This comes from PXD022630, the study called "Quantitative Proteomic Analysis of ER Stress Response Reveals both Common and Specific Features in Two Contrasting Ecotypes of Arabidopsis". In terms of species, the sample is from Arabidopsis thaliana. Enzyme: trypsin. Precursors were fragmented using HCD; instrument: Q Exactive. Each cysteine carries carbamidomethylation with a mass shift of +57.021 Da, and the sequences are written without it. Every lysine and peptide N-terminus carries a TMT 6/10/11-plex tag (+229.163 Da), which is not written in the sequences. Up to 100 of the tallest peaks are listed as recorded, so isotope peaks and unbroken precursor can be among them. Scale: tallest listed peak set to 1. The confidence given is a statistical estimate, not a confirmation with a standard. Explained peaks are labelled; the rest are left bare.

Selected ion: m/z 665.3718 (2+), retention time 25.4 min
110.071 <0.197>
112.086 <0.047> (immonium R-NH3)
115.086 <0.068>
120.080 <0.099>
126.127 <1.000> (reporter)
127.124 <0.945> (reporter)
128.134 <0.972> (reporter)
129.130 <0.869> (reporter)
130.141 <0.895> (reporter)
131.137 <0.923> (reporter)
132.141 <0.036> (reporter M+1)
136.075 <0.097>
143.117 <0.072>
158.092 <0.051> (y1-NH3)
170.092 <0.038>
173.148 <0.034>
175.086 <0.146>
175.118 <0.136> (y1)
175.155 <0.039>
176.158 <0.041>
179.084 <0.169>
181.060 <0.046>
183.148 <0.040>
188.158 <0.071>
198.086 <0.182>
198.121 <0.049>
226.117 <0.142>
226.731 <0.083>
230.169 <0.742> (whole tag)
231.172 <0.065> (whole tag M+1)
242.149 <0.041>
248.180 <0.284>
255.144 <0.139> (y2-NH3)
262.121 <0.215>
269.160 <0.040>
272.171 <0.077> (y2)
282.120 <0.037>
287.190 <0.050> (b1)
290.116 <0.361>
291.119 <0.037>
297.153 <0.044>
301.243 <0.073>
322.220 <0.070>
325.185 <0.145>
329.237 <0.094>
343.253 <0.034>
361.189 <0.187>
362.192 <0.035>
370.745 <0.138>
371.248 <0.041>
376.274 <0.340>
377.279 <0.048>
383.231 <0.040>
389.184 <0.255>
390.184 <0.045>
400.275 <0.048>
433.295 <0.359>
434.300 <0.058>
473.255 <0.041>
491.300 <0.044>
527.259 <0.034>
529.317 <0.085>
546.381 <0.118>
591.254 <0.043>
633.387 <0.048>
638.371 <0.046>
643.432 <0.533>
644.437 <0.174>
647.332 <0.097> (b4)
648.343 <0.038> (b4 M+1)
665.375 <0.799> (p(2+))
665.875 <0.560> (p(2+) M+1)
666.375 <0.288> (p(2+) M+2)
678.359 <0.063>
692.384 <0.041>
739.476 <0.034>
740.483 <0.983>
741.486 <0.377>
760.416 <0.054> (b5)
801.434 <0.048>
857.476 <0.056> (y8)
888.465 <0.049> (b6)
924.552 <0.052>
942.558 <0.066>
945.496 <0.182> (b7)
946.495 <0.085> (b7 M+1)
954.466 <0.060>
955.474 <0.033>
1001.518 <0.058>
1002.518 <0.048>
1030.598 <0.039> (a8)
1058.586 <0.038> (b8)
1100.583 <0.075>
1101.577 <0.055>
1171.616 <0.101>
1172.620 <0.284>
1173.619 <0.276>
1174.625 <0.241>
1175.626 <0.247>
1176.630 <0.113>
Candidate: GWSSLQGIPR [90%]
Modified residues: only the fixed ones; Formula: C57[13C]4H97N16[15N]O16; Calculated monoisotopic mass: 1328.7404 Da; Intensity explained: 50%; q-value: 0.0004; Observed mass: 1328.729 Da; Stretches of unproven order: none
Likely interfering peptide: VAEYFDK, charge 2, m/z 665.38; its peaks: y1 376.274, b2 400.275, y2 491.300, b3 529.317, y3 638.371, b4 692.384, y4 801.434, b6 954.466, y6 1001.518